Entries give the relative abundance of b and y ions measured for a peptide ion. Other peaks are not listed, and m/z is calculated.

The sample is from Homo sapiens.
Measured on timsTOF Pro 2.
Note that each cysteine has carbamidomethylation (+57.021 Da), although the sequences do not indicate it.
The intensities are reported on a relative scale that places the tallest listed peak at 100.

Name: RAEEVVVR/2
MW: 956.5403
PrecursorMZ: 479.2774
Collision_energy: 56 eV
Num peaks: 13
175.119 23 y1
228.146 36 b2
274.187 5 y2
357.188 57 b3
373.256 14 y3
472.324 27 y4
486.231 100 b4
585.299 73 b5
601.367 48 y5
684.367 40 b6
730.409 34 y6
783.436 14 b7
801.446 18 y7

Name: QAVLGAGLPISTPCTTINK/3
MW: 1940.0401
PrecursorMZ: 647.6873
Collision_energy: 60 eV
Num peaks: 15
261.156 33 y2
299.171 49 b3
374.240 85 y3
469.277 51 b5
475.287 82 y4
540.314 71 b6
576.335 72 y5
597.336 51 b7
710.420 33 b8
736.366 79 y6
833.419 29 y7
934.466 61 y8
1021.498 100 y9
1134.582 53 y10
1231.635 99 y11

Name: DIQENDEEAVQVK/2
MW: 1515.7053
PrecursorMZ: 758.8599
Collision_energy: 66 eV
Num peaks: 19
229.118 39 b2
246.181 75 y2
357.177 71 b3
374.240 64 y3
473.308 82 y4
486.219 20 b4
544.345 91 y5
673.388 100 y6
715.289 22 b6
802.430 65 y7
844.332 37 b7
917.457 75 y8
973.375 24 b8
1031.500 54 y9
1044.412 22 b9
1143.480 26 b10
1160.543 70 y10
1271.539 20 b11
1288.602 63 y11

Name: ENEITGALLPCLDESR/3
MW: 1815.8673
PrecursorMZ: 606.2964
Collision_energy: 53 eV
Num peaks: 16
244.093 42 b2
262.151 50 y2
373.135 36 b3
391.194 50 y3
486.219 53 b4
506.221 41 y4
551.782 7 y9^2
587.267 20 b5
619.305 91 y5
644.289 7 b6
666.335 44 y12^2
715.326 46 b7
779.335 54 y6
828.410 20 b8
876.388 100 y7
989.472 53 y8

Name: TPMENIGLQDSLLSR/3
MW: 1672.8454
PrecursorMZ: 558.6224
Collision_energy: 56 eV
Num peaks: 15
175.119 40 y1
262.151 28 y2
330.148 28 b3
375.235 100 y3
459.191 5 b4
488.319 33 y4
573.234 66 b5
575.351 99 y5
686.318 20 b6
690.378 46 y6
743.339 18 b7
818.437 26 y7
931.521 4 y8
988.542 12 y9
1101.626 14 y10

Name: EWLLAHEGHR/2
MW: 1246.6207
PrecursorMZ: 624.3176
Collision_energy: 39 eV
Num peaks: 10
175.119 100 y1
312.178 5 y2
316.129 7 b2
369.199 9 y3
429.213 3 b3
498.242 18 y4
635.301 3 y5
706.338 4 y6
819.422 4 y7
932.506 5 y8

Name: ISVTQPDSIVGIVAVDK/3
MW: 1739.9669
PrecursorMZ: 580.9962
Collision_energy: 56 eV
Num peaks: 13
262.140 89 y2
300.192 99 b3
361.208 73 y3
401.239 81 b4
432.245 100 y4
531.314 69 y5
626.351 74 b6
644.398 97 y6
701.419 26 y7
741.378 49 b7
800.488 68 y8
828.410 36 b8
1115.631 35 y11

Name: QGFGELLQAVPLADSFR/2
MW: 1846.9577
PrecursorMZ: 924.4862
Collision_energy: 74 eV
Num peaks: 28
186.087 11 b2
322.187 24 y2
333.156 16 b3
390.177 16 b4
409.219 60 y3
519.220 11 b5
524.246 13 y4
595.283 18 y5
632.304 11 b6
708.367 15 y6
745.388 13 b7
805.420 100 y7
873.446 11 b8
904.489 28 y8
944.484 15 b9
975.526 45 y9
1043.552 7 b10
1103.584 35 y10
1140.605 5 b11
1216.668 44 y11
1324.726 7 b13
1329.753 24 y12
1439.753 8 b14
1458.795 19 y13
1515.817 10 y14
1526.785 5 b15
1662.885 5 y15
1719.906 8 y16

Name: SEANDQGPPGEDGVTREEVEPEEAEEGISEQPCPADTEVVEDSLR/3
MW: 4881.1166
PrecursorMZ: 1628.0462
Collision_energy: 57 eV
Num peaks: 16
375.235 100 y3
517.189 62 b5
619.305 43 y5
665.828 89 y12^2
718.373 74 y6
794.370 81 y14^2
1097.480 67 b21^2
1330.649 29 y12
1393.619 65 y25^2
1490.679 44 y13
1587.732 54 y14
1714.768 45 y30^2
1715.791 34 y15
1844.833 11 y16
1967.858 11 b19
1968.827 69 b37^2

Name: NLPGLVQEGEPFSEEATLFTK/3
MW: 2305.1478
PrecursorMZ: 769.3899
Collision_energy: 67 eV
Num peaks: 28
228.134 27 b2
248.160 44 y2
325.187 36 b3
382.208 56 b4
395.229 63 y3
495.293 28 b5
508.313 44 y4
594.361 24 b6
609.361 38 y5
635.322 33 y11^2
680.398 100 y6
722.420 23 b7
728.354 33 y13^2
809.440 31 y7
851.462 37 b8
906.439 46 y16^2
908.484 13 b9
938.483 26 y8
1025.515 50 y9
1037.526 36 b10
1040.018 15 y19^2
1096.560 23 y20^2
1172.583 30 y10
1269.636 65 y11
1398.679 6 y12
1455.700 6 y13
1584.743 28 y14
1712.801 15 y15